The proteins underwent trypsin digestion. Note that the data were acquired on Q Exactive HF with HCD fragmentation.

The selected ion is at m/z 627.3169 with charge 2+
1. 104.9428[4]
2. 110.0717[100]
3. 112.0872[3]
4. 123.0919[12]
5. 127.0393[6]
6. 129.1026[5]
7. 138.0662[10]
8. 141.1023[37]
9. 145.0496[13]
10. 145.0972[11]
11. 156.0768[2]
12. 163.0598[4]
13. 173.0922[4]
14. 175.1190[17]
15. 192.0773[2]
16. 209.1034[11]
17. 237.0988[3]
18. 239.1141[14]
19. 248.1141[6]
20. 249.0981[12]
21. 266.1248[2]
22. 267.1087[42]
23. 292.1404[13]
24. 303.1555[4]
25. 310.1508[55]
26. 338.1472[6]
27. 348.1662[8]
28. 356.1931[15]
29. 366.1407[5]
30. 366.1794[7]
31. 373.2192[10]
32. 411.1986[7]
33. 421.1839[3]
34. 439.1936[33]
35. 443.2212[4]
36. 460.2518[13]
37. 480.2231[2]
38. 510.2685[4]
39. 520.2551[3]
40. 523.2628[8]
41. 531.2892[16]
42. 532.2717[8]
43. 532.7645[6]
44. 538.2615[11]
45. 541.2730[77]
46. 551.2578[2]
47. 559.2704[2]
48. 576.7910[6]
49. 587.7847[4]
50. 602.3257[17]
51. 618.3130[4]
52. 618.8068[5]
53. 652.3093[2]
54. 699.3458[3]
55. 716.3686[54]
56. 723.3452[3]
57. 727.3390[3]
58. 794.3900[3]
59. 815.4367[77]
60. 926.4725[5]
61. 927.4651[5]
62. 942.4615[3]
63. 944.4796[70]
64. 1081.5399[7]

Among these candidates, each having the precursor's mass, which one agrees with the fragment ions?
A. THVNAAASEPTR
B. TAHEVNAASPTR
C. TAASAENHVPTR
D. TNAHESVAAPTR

B, namely TAHEVNAASPTR. Tally of matched b and y ions: 5 for A, 17 for B, 6 for C and 3 for D.

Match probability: 0.99
Marked peaks:
175.12  y1
373.22  y3
460.25  y4
531.29  y5
602.33  y6
716.37  y7
815.44  y8
944.48  y9
1081.54  y10
541.27  y10^2
576.79  y11^2
173.09  b2
310.15  b3
439.19  b4
538.26  b5
652.31  b6
723.35  b7
356.19  y3-NH3
443.22  y4-NH3
699.35  y7-NH3
926.47  y9-H2O
532.27  y10-H2O^2
532.76  y10-NH3^2
292.14  b3-H2O
421.18  b4-H2O
520.26  b5-H2O
145.10  a2
411.20  a4
510.27  a5
618.31  precursor-H2O^2
618.81  precursor-NH3^2
209.10  internal-AH
239.11  internal-HE-CO
249.10  internal-HE-H2O
267.11  internal-HE
338.15  internal-AHE
348.17  internal-HEV-H2O
366.18  internal-HEV
480.22  internal-HEVN
110.07  immonium H
112.09  immonium R-NH3